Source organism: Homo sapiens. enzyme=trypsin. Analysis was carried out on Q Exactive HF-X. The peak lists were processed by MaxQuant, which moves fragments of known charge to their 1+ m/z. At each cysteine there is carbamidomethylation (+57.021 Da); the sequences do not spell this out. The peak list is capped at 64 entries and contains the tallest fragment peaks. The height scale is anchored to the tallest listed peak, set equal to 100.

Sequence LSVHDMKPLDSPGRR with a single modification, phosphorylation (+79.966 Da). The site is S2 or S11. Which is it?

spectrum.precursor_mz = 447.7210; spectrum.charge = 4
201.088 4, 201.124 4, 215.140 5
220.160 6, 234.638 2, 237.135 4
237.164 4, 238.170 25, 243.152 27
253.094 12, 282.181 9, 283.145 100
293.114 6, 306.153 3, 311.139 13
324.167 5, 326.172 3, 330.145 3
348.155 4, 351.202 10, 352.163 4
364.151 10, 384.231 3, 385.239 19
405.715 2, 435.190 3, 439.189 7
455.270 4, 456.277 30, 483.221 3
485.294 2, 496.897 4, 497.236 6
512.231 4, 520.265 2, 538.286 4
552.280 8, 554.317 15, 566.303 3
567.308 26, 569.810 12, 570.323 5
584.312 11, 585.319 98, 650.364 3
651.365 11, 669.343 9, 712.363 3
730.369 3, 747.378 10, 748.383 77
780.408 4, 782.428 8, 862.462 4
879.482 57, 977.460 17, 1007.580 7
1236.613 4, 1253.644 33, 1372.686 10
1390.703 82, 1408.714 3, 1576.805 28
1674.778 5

S11 bears the modification, and the peptide is LSVHDMKPLDS[+79.9663]PGRR. The modification must be on S11, not on S2, to fit y12³⁺ at 496.897, b5 at 552.280 and y8 at 977.460.

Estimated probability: 99%
Ions assigned: {"y12-H3PO4": 1390.703, "y8-H3PO4": 879.482, "y11-H3PO4": 1253.644, "y14-H3PO4": 1576.805, "y4²⁺": 243.152, "y8": 977.460, "y5-H3PO4": 554.317, "y10-H3PO4²⁺": 569.810, "y6-H3PO4": 669.343, "b3-H2O": 282.181, "b5": 552.280, "y7-H3PO4": 782.428, "y9-H3PO4": 1007.580, "y12³⁺ isotope": 497.236, "y14": 1674.778, "int(SVH)": 324.167, "int(VHD)": 352.163, "y12³⁺": 496.897, "y10": 1236.613, "int(HDMK)": 512.231, "b2": 201.124, "b11³⁺": 435.190, "int(PLD)": 326.172, "y4-NH3²⁺": 234.638, "y4": 485.294}